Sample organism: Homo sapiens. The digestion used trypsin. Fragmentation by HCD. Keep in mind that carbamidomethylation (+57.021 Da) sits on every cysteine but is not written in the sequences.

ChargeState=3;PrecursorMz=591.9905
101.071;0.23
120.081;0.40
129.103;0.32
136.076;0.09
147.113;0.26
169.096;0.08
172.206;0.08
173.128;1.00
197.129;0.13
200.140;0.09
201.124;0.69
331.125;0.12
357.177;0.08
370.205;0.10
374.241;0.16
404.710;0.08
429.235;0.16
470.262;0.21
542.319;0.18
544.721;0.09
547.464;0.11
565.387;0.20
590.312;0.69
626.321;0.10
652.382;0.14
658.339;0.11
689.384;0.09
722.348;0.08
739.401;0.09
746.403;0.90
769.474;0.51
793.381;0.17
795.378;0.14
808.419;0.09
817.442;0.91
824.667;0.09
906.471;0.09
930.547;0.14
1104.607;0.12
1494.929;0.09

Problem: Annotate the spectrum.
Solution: 147.11 y1 +K, 374.24 y3 +NL, 590.31 y5 +SE, 689.38 y6 +V, 746.40 y7 +G, 817.44 y8 +A, 201.12 b2 +TV, 429.24 b4 +LD, 542.32 b5 +L, 129.10 y1-H2O, 739.40 b7-H2O, 173.13 a2, 331.13 int. SEN, 357.18 int. DLQ, 470.26 int. LDLQ, 101.07 imm(Q)

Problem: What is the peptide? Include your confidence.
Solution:
- TVLDLQSSLAGVSENLK [0.99]

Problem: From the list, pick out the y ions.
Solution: y1, y3, y5, y6, y7 and y8.

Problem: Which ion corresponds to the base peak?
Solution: The ion a2 gives the peak at m/z 173.128; it corresponds to the first 2 residues (TV), charge 1+, minus CO.

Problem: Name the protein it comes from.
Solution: EMILIN-2 (EMILIN2, Q9BXX0), residues 197 to 213.

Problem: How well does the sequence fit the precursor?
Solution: The theoretical value, m/z 591.9913, yields a relative error of -1.3 ppm.